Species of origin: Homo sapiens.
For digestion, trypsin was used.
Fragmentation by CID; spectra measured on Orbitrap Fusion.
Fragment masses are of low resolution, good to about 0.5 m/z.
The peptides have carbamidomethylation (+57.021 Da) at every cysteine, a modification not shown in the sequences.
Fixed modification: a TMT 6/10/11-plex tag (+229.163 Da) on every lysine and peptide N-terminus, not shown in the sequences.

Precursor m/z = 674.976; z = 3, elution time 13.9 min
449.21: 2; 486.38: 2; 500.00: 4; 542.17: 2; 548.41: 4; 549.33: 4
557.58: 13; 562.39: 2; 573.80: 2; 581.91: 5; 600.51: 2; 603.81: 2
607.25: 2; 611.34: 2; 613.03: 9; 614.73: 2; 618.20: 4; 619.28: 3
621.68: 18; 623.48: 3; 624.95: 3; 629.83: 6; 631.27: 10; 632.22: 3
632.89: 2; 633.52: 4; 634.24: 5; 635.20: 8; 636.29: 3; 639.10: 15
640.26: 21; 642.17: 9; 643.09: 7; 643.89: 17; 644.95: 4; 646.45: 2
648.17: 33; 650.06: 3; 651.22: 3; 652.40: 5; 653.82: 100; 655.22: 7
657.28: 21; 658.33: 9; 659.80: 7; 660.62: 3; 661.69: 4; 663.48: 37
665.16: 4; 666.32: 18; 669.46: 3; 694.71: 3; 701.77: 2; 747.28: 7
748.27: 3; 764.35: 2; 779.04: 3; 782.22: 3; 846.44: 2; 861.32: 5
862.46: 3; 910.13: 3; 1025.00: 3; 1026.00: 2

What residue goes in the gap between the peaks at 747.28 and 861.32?
The separation is 114.04, consistent with asparagine (N) at residue mass 114.04.

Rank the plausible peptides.
  TSSLENHDQM(+15.99)SVNCR: secure, 99%

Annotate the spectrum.
621.68 b9²⁺, 639.10 y10²⁺, 557.58 b8²⁺, 635.20 y5, 747.28 b5, 861.32 b6, 748.27 b5+i, 862.46 b6+i, 636.29 y5+i, 782.22 y6, 449.21 y3

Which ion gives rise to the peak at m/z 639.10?
The peak at m/z 639.10 belongs to y10²⁺, i.e. the last 10 residues (NHDQMSVNCR), charge 2+.

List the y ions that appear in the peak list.
y3, y5, y6 and y10.

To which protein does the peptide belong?
Endoribonuclease Dicer (DICER1, Q9UPY3), residues 1140 to 1154.